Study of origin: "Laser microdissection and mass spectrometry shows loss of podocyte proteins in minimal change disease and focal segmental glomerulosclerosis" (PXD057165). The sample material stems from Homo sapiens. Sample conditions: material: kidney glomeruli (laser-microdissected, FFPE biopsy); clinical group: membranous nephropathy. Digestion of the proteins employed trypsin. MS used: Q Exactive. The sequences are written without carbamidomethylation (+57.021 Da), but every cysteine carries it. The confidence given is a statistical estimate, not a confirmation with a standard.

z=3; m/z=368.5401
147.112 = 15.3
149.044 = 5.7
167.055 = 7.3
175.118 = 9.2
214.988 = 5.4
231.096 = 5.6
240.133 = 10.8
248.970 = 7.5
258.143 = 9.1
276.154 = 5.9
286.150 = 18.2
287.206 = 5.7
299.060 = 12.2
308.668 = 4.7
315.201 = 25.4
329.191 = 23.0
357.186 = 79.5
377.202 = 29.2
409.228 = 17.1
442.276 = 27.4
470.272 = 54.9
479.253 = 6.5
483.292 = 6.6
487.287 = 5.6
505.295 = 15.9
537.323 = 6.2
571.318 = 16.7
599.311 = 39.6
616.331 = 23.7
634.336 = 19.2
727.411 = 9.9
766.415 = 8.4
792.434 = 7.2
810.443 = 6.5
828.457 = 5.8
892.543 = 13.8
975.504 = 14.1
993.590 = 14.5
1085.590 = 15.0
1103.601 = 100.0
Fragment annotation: 147.112 y1; 276.154 y2; 377.202 y3; 505.295 y4; 634.336 y5; 286.150 b2; 357.186 b3; 470.272 b4; 599.311 b5; 727.411 b6; 828.457 b7; 479.253 b8(2+); 258.143 y2-H2O; 487.287 y4-H2O; 616.331 y5-H2O; 308.668 y5-H2O(2+); 810.443 b7-H2O; 329.191 a3; 442.276 a4; 571.318 a5; 1103.601 p; 231.096 internal TE
Candidates: {"REALEKTEK": 0.99}
Molecular formula: C46H82N14O17
Theoretical neutral mass: 1102.5982 Da
Share of listed intensity explained: 73%
Backbone bonds with an ion: 7 of 8
Protein match: Alpha-actinin-4 (ACTN4, O43707)
Position in protein: 513-521
Taxon: Homo sapiens
Order taken from the database: R1-E2